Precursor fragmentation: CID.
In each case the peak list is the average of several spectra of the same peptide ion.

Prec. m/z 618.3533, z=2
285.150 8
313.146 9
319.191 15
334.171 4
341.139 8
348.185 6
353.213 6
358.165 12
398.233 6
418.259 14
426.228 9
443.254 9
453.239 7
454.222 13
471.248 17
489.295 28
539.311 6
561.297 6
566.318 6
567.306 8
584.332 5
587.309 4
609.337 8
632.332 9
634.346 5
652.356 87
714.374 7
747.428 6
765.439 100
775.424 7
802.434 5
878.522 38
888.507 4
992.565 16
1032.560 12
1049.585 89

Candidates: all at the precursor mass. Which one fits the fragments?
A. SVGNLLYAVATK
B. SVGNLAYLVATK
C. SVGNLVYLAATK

A
Counting the matched b and y ions gives 11 for A, 8 for B and 7 for C.

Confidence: almost certain
Peak labels: 285.150 [int(GNL)], 319.191 [y3], 334.171 [int(YAV)], 341.139 [b4-NH3], 348.185 [int(LYA)], 358.165 [b4], 398.233 [int(GNLL)], 418.259 [y4], 443.254 [a5], 453.239 [b5-H2O], 454.222 [b5-NH3], 471.248 [b5], 489.295 [y5], 566.318 [b6-H2O], 567.306 [b6-NH3], 584.332 [b6], 609.337 [prec-H2O^2], 634.346 [y6-H2O], 652.356 [y6], 747.428 [y7-H2O], 765.439 [y7], 878.522 [y8], 992.565 [y9], 1032.560 [y10-NH3], 1049.585 [y10]